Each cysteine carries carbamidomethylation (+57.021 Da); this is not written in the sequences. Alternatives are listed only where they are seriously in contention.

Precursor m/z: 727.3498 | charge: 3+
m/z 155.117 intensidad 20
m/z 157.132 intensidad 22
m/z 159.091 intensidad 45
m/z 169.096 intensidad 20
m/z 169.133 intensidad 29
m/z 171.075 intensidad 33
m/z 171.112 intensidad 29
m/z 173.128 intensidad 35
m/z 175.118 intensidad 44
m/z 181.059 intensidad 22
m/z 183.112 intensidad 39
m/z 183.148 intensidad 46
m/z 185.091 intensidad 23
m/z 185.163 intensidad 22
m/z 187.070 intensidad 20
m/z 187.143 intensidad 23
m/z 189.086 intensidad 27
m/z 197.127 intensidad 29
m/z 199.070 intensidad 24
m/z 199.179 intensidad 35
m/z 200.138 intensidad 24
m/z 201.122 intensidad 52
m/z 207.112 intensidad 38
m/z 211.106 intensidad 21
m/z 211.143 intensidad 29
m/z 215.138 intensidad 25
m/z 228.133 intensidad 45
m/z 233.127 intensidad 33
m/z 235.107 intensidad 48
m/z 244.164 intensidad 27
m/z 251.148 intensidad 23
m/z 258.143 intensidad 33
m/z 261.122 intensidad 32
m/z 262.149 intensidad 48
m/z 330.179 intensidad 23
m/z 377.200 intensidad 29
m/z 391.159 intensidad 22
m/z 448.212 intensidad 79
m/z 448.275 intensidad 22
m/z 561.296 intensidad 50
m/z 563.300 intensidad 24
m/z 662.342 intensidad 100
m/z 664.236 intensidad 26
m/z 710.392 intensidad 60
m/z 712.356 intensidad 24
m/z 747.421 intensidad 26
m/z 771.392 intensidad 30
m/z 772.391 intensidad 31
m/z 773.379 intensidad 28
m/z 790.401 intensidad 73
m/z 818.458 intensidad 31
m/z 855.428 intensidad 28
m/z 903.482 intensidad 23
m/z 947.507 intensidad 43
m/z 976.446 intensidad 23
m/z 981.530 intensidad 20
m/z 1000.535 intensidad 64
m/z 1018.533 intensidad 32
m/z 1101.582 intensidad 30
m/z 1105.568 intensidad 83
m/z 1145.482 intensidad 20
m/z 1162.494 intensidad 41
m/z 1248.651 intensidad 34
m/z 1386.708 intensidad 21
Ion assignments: 175.118: y(1) | 189.086: a(2) | 199.070: b(2)-H2O | 262.149: y(2) | 448.212: y(4) | 561.296: y(5) | 662.342: y(6) | 664.236: b(6)-H2O | 772.391: y(7)-H2O | 773.379: y(7)-NH3 | 790.401: y(7) | 903.482: y(8) | 1000.535: y(9) | 1101.582: y(10) | 1162.494: b(10)-H2O | 1248.651: y(11)
Hits:
1) ESGYNMIHFTPLQTLGESR | confident
Modified residues: none | Error: -4.2 ppm | Intensity explained: 33% | Protein's organism: Sparus aurata | Neutral mass: 2179.028 Da | Order taken from the database: E1-H8, G16-E17

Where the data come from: Origin (species): Sparus aurata. The sample: material: skin mucus; treatment: hypoxia. The protease here was trypsin. The mass spectrometer used for acquisition was Q Exactive.